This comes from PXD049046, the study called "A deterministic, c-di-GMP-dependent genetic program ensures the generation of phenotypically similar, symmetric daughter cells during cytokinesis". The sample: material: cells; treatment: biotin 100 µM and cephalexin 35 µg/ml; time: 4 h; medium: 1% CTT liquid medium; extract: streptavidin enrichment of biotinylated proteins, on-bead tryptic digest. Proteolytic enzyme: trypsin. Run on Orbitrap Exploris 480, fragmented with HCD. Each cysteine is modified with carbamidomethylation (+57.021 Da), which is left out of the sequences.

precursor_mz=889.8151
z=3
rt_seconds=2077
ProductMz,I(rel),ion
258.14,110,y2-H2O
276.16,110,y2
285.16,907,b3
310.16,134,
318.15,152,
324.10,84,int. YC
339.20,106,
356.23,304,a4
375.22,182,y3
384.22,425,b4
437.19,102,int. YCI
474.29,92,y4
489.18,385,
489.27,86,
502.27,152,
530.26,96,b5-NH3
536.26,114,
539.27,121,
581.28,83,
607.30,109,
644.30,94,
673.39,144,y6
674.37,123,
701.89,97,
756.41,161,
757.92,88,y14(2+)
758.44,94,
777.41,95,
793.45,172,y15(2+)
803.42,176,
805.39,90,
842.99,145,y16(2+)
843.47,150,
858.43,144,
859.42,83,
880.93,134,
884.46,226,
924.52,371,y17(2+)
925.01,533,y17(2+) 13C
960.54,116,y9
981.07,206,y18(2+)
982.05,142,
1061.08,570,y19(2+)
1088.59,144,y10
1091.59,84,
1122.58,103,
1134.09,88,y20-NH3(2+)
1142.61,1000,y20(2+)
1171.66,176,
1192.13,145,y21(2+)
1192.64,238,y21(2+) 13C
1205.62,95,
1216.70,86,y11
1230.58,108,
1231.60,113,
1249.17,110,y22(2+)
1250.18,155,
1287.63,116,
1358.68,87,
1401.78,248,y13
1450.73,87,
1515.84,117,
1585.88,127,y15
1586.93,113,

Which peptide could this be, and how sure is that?
GLNVYCIYVAIGQKQSTVAQVVEK (strong)

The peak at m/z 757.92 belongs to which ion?
The signal at m/z 757.92 is annotated y14(2+): the last 14 residues (IGQKQSTVAQVVEK), charge 2+.

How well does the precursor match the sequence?
Theoretical m/z 889.8107; mass error +5.0 ppm.

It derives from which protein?
ATP synthase subunit alpha (atpA, Q07405), residues 188 to 211.

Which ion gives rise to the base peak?
That peak, m/z 1142.61, is y20(2+): the last 20 residues (YCIYVAIGQKQSTVAQVVEK), charge 2+.